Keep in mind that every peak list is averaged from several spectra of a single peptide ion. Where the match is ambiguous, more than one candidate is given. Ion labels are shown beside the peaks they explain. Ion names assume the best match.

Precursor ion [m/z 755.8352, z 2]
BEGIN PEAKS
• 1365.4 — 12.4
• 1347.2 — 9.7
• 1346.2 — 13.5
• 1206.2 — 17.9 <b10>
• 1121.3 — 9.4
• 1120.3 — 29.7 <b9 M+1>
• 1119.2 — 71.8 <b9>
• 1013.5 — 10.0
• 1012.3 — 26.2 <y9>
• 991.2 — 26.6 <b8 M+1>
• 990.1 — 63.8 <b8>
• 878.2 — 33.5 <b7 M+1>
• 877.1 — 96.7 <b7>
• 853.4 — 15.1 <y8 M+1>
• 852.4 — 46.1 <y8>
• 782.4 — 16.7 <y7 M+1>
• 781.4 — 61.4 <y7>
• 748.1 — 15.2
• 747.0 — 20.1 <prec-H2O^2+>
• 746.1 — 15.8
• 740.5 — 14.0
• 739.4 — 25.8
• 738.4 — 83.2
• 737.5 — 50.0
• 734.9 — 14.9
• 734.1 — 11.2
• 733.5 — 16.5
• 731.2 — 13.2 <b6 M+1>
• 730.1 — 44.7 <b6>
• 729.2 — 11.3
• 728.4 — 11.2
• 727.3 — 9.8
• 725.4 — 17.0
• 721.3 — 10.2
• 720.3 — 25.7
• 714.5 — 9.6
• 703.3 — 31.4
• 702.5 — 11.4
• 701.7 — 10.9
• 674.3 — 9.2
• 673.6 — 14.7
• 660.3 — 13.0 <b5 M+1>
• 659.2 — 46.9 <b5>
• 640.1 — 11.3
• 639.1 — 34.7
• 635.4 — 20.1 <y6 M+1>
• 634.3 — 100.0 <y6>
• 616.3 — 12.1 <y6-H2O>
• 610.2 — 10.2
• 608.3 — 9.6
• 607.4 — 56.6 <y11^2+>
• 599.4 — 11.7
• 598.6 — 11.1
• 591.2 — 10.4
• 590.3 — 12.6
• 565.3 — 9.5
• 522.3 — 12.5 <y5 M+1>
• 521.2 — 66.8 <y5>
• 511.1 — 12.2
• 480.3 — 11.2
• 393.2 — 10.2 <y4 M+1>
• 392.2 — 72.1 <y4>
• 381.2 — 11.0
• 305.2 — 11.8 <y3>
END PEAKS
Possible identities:
  Q(pyro)WSNC(cam)AFLESSAK	99%
Modifications: cyclisation to pyroglutamate on Q1 and carbamidomethylation on C5; Molecular formula: C66H95N17O22S; Explained intensity: 62%; Bond coverage: 8 of 12; Organism: Rattus norvegicus; Residues whose order the peaks leave open: Q1-W2, S3-N4, S11-K13

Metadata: Source species: Rattus norvegicus. Spectra were acquired by CID fragmentation. Low-resolution MS/MS; allow 0.5 m/z on fragment masses.